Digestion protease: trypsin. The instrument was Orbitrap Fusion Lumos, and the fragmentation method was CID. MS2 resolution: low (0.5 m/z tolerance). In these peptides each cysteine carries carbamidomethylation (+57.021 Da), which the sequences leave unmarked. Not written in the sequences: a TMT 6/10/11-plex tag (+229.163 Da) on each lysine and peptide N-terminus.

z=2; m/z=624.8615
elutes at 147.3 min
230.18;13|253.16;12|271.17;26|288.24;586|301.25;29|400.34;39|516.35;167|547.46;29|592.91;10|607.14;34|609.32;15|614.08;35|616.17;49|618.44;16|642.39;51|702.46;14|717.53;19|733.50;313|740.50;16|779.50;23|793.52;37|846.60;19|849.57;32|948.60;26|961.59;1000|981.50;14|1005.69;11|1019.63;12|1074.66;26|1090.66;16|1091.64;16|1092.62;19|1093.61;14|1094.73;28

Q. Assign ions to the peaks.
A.
m/z 288.24: y2
m/z 516.35: y4
m/z 849.57: y7
m/z 948.60: y8
m/z 301.25: b1
m/z 400.34: b2
m/z 547.46: b3
m/z 618.44: b4
m/z 733.50: b5
m/z 846.60: b6
m/z 961.59: b7
m/z 1074.66: b8
m/z 271.17: y2-NH3

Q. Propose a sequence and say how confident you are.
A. AVFADLDLR
Reliability: 0.99